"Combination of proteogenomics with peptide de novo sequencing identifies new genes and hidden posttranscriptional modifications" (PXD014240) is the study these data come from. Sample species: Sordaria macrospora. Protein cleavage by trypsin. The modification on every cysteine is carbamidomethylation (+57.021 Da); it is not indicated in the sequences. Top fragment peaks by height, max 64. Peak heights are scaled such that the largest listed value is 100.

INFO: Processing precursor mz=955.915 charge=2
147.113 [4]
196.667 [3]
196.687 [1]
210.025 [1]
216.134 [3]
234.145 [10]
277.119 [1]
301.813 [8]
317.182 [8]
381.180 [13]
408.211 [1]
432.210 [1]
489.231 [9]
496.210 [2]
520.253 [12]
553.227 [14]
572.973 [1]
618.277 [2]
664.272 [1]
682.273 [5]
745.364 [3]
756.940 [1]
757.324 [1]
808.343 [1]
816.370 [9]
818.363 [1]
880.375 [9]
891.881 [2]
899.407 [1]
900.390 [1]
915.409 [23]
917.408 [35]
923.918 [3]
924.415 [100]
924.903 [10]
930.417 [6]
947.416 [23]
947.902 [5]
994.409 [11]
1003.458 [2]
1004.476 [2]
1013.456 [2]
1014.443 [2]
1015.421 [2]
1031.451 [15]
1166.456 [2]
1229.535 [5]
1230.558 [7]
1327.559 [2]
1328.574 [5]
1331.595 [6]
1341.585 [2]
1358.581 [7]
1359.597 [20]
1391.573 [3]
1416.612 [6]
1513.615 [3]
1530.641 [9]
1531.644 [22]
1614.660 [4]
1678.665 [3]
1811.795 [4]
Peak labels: y1 (147.113), y2-H2O (216.134), y2 (234.145), b2 (277.119), y3-CH4SO (317.182), y3 (381.180), y4-CH4SO (432.210), y5-CH4SO (489.231), y4 (496.210), b4 (520.253), y5 (553.227), y6-CH4SO (618.277), y6-H2O (664.272), y6 (682.273), b6 (745.364), b14-NH3++ (757.324), y8-CH4SO (816.370), y8 (880.375), b8-H2O (899.407), b8-NH3 (900.390), b8 (917.408), parent-CH4SO++ (923.918), y9-CH4SO (930.417), parent-NH3++ (947.416), y9 (994.409), a9 (1003.458), b9-H2O (1013.456), b9-NH3 (1014.443), b9 (1031.451), y11 (1166.456), b11 (1229.535), b12-NH3 (1341.585), b12 (1358.581), y13 (1391.573), b14-NH3 (1513.615), b14 (1530.641)
Leading candidate: EFSRPQGDNPTEGDM(ox)SK (prob. 0.99)
Calculated mass: 1909.8112 Da
Intensity explained: 50%
Backbone bonds with an ion: 11 of 16
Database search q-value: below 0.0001
Protein match: Uncharacterized protein (SMACR_03887, A0A8S8ZSC4)
Organism: Sordaria macrospora
Precursor neutral mass: 1909.815 Da